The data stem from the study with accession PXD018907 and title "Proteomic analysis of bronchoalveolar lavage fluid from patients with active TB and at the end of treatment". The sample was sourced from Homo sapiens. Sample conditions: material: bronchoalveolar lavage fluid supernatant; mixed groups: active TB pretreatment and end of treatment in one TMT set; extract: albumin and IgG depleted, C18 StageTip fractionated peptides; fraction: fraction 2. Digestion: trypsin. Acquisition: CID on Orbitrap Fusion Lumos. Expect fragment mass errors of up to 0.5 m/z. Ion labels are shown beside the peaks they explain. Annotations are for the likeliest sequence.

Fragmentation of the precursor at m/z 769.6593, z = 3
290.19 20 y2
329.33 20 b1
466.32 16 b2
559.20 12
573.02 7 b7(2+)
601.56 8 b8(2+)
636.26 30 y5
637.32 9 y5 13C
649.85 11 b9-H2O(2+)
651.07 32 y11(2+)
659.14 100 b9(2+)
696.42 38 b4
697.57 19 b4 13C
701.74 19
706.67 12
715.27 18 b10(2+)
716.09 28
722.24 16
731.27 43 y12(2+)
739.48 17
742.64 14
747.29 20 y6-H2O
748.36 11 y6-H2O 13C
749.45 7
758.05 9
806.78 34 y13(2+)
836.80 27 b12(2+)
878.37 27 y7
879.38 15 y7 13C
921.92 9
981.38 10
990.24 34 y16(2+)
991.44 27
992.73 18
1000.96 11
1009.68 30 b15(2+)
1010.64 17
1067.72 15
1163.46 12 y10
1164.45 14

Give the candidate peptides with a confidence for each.
1. (tmt)-VHTEC(triox)C(cam)HGDLLEC(cam)ADDR [90%]

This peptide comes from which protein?
Albumin (ALB, P02768), residues 265 to 281.